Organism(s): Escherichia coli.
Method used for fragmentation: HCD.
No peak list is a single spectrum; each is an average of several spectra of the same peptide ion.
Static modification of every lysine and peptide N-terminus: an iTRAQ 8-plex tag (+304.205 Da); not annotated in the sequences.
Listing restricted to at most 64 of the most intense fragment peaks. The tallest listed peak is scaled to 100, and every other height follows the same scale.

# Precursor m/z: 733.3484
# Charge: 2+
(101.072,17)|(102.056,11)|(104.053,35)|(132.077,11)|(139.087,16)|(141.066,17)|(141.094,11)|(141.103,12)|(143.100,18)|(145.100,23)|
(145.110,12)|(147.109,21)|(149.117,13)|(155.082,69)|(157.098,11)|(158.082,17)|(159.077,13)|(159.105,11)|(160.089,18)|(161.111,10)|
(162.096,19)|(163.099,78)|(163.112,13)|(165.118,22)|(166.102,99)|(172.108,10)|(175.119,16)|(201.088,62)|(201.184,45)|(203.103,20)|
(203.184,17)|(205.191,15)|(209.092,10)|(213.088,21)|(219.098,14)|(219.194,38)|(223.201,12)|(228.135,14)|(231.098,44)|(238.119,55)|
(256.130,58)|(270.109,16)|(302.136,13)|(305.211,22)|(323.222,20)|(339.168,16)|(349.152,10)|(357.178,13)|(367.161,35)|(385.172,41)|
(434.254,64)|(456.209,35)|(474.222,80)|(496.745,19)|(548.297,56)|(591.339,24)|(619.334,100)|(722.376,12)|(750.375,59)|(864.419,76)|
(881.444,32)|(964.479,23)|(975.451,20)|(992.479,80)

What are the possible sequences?
ENAMNQPGTEA
How sure: 99%

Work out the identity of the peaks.
219.10	y2
474.22	y5
434.25	b1
548.30	b2
619.33	b3
750.38	b4
864.42	b5
992.48	b6
201.09	y2-H2O
302.14	y3-H2O
456.21	y5-H2O
975.45	b6-NH3
591.34	a3
722.38	a4
964.48	a6
238.12	int(PGT-H2O)
256.13	int(PGT)
385.17	int(PGTE)
101.07	imm. Q
102.06	imm. E
104.05	imm. M
305.21	cleaved tag

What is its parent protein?
Riboflavin synthase (ribC, P0AFU8), residues 203 to 213.

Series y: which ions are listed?
y2 and y5.